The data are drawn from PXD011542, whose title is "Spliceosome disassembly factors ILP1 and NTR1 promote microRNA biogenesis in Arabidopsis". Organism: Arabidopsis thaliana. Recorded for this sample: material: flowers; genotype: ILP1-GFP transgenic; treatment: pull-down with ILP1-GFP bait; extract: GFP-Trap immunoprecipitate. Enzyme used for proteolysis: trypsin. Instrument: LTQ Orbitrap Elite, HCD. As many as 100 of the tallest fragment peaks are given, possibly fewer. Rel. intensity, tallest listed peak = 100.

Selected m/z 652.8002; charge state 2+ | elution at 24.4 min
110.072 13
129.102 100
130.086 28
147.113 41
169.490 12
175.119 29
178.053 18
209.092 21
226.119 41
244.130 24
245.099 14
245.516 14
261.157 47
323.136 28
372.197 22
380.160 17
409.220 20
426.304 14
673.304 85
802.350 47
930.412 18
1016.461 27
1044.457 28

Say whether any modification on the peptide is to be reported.
The answer is no.

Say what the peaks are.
{"y1-H2O": 129.10, "y1-NH3": 130.09, "y1": 147.11, "y2-NH3": 244.13, "y2": 261.16, "b3": 372.20, "b5": 673.30, "b6": 802.35, "b8": 930.41, "a9": 1016.46, "b9": 1044.46}

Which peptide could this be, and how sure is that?
TRNWDEAGNNK 0.99

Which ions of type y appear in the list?
y1 and y2.

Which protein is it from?
Endoribonuclease Dicer homolog 1 (DCL1, Q9SP32), residues 160 to 170; the same sequence is also encoded elsewhere (other genes: 2).

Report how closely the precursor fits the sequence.
Expected m/z 652.8025; deviation -3.6 ppm.